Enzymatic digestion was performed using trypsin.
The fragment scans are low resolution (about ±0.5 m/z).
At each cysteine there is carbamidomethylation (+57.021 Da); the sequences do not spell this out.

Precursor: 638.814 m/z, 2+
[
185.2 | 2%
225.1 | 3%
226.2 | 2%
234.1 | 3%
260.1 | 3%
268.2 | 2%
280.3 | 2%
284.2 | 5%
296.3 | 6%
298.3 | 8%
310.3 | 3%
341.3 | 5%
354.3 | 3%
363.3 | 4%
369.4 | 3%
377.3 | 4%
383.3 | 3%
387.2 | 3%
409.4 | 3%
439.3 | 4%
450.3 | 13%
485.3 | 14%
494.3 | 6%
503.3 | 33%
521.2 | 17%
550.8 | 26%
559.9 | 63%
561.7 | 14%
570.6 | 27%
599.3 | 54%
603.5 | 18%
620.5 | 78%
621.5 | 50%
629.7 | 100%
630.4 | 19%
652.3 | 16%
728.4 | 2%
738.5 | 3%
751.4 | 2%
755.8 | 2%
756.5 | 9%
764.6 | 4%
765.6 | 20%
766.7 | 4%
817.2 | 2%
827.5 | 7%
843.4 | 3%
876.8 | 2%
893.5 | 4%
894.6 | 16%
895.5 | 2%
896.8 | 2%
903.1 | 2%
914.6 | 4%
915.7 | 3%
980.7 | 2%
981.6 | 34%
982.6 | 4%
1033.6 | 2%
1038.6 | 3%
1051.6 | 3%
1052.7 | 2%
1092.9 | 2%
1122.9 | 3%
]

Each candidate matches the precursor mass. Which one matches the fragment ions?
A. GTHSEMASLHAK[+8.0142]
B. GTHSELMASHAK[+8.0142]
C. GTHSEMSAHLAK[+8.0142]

B.

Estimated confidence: confident, 99%
Marked peaks: precursor-H2O++ at 629.7, y10++ at 559.9, y9 at 981.6, y10-H2O++ at 550.8, y7 at 765.6, y5 at 521.2, y8 at 894.6, y6 at 652.3, y4 at 450.3, b7 at 756.5, b8 at 827.5, b5-H2O at 494.3, b3 at 296.3, y3 at 363.3, y9 isotope at 982.6, y7 isotope at 766.7, b9 at 914.6, b7-H2O at 738.5, b4 at 383.3, b9 isotope at 915.7, b10 at 1051.6, a3 at 268.2, b10-H2O at 1033.6, y8 isotope at 895.5, b10 isotope at 1052.7